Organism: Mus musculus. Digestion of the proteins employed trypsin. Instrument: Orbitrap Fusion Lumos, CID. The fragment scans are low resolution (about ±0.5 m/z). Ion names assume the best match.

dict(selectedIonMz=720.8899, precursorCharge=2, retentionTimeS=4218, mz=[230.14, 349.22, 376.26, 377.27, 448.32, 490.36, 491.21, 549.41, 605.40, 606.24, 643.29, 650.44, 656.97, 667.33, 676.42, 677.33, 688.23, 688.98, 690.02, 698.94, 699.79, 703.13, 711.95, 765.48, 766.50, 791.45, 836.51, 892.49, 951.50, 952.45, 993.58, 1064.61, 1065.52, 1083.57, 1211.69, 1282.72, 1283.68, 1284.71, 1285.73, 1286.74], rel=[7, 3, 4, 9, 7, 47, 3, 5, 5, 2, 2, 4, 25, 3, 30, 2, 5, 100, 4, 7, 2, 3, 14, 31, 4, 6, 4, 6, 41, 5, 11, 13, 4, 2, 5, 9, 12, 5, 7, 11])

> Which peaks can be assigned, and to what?
- a1, 349.22
- y1, 376.26
- b1, 377.27
- b2, 448.32
- y3, 490.36
- y3+i, 491.21
- b3, 549.41
- y4, 605.40
- y4+i, 606.24
- b4, 650.44
- y5, 676.42
- y5+i, 677.33
- precursor-18^2, 711.95
- b5, 765.48
- b5+i, 766.50
- y6, 791.45
- b6, 836.51
- y7, 892.49
- b7, 951.50
- b7+i, 952.45
- y8, 993.58
- y9, 1064.61
- b9, 1065.52

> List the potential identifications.
1. (+229.16)-FATTDADGGK(+229.16) 99%

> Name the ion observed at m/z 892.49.
Peak m/z 892.49 -> y7: the last 7 residues (TDADGGK), charge 1+.

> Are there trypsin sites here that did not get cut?
Zero missed sites.

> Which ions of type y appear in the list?
y1, y3, y4, y5, y6, y7, y8 and y9.

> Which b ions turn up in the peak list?
b1, b2, b3, b4, b5, b6, b7 and b9.